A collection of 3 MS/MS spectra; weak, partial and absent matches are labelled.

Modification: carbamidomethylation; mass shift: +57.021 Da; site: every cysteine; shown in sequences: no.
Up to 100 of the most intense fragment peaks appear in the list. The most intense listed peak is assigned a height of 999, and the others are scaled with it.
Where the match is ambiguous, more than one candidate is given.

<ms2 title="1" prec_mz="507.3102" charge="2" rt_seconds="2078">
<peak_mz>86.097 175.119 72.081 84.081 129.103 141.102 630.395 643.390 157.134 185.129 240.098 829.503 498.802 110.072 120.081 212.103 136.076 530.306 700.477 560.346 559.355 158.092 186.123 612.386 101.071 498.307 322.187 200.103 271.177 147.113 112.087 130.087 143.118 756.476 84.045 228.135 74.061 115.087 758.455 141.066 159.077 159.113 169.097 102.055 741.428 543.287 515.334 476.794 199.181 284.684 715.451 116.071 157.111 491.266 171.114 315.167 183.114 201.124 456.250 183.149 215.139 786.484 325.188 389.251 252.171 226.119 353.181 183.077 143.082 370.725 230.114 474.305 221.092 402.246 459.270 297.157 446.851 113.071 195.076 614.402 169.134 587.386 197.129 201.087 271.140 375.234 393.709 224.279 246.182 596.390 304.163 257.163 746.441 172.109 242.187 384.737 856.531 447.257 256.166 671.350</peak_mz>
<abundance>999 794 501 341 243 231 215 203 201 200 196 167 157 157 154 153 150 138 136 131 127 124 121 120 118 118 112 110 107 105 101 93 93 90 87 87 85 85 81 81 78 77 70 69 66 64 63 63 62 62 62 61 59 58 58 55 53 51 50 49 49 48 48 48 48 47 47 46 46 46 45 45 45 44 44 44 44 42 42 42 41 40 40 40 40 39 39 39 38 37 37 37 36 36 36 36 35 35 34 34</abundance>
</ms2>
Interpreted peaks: y1 +R at 175.119, y3 +TL at 389.251, y5 +GI at 559.355, y6 +A at 630.395, y7 +Q at 758.455, b2 +LA at 185.129, b3 +A at 256.166, y1-NH3 at 158.092, y2-NH3 at 271.177, y6-H2O at 612.386, y7-NH3 at 741.428, y7-H2O++ at 370.725, a2 at 157.134, precursor-H2O++ at 498.307, int AAQ at 271.140, immonium T at 74.061, immonium Q-NH3 at 84.045, immonium L/I at 86.097, immonium Q at 101.071, immonium R-NH3 at 112.087
Proposed peptides: {"LAAQAGITLR": "99%"}

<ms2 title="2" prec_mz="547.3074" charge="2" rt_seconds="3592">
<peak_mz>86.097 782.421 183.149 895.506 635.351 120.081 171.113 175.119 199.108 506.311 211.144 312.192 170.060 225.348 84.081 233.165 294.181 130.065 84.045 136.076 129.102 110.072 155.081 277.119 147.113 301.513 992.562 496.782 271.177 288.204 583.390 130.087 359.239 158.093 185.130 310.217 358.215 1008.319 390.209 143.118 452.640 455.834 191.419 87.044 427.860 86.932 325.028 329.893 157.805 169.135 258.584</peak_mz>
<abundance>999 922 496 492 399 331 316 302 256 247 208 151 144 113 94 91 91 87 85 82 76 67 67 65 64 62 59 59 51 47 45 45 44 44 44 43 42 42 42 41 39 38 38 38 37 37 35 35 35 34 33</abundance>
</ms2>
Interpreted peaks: y1 +R at 175.119, y2 +I at 288.204, y3 +A at 359.239, y4 +F at 506.311, y5 +E at 635.351, y6 +F at 782.421, y7 +L at 895.506, y8 +P at 992.562, y8++ at 496.782, b2 +TP at 199.108, b3 +L at 312.192, y1-NH3 at 158.093, y2-NH3 at 271.177, b3-H2O at 294.181, a2 at 171.113, int PL-CO at 183.149, int AI at 185.130, int PL at 211.144, int FE at 277.119, int PLF at 358.215, immonium E-H2O at 84.045, immonium L/I at 86.097, immonium F at 120.081
Proposed peptides: {"TPLFEFAIR": "80%", "TPLFEFALR": "15%"}
These differ only by I and L, which have the same mass.

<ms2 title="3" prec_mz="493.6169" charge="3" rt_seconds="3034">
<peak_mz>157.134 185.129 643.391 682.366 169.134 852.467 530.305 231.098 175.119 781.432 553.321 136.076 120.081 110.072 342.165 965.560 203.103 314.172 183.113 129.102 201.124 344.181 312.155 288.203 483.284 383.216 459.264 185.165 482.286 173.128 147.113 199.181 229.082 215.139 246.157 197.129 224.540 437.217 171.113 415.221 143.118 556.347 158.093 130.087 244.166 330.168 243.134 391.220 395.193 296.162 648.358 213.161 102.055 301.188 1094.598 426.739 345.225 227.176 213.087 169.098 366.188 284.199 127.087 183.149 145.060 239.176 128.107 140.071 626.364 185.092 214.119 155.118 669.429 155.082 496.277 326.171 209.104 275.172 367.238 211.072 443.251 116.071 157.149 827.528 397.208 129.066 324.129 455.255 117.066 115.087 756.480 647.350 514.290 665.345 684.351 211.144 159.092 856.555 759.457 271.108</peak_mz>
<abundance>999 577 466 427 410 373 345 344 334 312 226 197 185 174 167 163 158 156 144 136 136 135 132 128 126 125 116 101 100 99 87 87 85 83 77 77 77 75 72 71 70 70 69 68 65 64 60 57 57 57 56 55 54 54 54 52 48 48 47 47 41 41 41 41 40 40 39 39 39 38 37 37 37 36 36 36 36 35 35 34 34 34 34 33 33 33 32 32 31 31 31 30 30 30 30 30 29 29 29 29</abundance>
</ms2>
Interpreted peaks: y1 +R at 175.119, y2 +A at 246.157, y3 +H at 383.216, y4 +V at 482.286, y5 +A at 553.321, y6 +E at 682.366, y7 +V at 781.432, y7++ at 391.220, y8 +A at 852.467, y8++ at 426.739, y9 +L at 965.560, y9++ at 483.284, y10 +E at 1094.598, b2 +AL at 185.129, b3 +V at 284.199, b5 +TE at 514.290, y1-NH3 at 158.093, y3-NH3 at 366.188, y6-NH3 at 665.345, b4-H2O at 367.238, b5-H2O at 496.277, a2 at 157.134, int AV-CO at 143.118, int AV at 171.113, int VT-CO at 173.128, int VT-H2O at 183.113, int LV-CO at 185.165, int VT at 201.124, int TE-CO at 203.103, int HA at 209.104, int TE-H2O at 213.087, int LV at 213.161, int EL-CO at 215.139, int TE at 231.098, int EL at 243.134, int ELA-H2O at 296.162, int VTE-H2O at 312.155, int ELA at 314.172, int TEL-H2O at 326.171, int VTE at 330.168, int TEL at 344.181, int TELA at 415.221, int EAVH at 437.217, int LVTE at 443.251, immonium E at 102.055, immonium H at 110.072
Proposed peptides: {"ALVTELAVEAVHAR": "99%"}

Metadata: Sample organism: Streptomyces peucetius subsp. caesius. Proteolytic enzyme: trypsin. Instrument and fragmentation method: Q Exactive HF, HCD.